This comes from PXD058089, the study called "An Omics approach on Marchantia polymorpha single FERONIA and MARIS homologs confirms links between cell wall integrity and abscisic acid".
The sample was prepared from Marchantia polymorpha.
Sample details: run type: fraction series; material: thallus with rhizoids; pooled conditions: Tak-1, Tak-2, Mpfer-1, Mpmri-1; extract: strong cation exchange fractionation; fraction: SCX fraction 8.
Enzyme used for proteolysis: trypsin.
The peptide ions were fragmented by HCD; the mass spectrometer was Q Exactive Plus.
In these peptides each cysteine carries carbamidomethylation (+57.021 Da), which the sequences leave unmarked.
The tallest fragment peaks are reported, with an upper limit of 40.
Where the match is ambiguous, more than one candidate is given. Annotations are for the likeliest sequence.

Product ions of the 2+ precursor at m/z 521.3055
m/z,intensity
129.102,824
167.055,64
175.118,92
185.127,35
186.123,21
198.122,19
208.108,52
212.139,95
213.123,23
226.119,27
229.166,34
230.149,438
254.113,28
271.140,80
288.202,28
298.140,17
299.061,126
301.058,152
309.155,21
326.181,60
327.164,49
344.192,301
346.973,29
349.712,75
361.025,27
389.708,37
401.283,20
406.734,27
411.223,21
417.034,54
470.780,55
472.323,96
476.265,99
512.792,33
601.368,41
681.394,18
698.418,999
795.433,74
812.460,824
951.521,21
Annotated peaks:
mz,ion
175.118,y1
185.127,int. AI
212.139,b2-18
213.123,b2-17
230.149,b2
288.202,y2
298.140,int. PEA
326.181,b3-18
327.164,b3-17
344.192,b3
349.712,y6^2
401.283,y3
406.734,y7^2
411.223,int. PEAI
470.780,y8^2
472.323,y4
512.792,parent-17^2
601.368,y5
681.394,y6-17
698.418,y6
795.433,y7-17
812.460,y7
Interpretation: TKNPEAIIR
Estimated probability: 99%
Modified residues: none; Formula: C45H80N14O14; Precursor mass error: -1.3 ppm; Explained intensity: 67%; Cleavages seen: 8 of 8; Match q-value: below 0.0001; Source protein: Uncharacterized protein (AXG93_673s1540, A0A176WIM3); Residues: 199-207; Protein's organism: Marchantia polymorpha; Order not fixed by the main ion series: none